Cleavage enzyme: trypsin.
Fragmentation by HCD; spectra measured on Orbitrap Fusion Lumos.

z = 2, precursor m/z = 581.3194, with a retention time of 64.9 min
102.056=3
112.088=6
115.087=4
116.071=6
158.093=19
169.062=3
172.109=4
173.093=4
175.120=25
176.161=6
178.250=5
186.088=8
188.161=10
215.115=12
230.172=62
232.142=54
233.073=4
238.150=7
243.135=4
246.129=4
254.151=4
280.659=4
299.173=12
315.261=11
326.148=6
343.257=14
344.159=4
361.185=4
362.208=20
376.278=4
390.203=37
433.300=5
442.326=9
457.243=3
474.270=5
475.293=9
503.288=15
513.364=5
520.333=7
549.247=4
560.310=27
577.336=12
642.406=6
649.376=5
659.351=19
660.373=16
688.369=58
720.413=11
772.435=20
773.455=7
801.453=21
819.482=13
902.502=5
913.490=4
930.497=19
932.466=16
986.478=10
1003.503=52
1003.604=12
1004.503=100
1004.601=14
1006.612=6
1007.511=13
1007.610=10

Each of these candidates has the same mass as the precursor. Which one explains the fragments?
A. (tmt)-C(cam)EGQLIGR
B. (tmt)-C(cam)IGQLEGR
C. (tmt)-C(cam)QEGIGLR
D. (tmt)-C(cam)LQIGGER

B; (tmt)-C(cam)IGQLEGR. Count of matched b and y ions: 5 for A, 12 for B, 3 for C and 7 for D.

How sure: very high, 99%
Matched peaks:
102.056 → immonium E
112.088 → immonium R-NH3
158.093 → y1-NH3
175.120 → y1
186.088 → int. GQ
215.115 → y2-NH3
230.172 → tag ion
232.142 → y2
243.135 → int. LE
299.173 → int. IGQ
344.159 → y3-NH3
361.185 → y3
362.208 → a1
390.203 → b1
457.243 → y4-NH3
474.270 → y4
475.293 → a2
503.288 → b2
560.310 → b3
659.351 → y6
660.373 → a4
688.369 → b4
772.435 → y7
773.455 → a5
801.453 → b5
902.502 → a6
930.497 → b6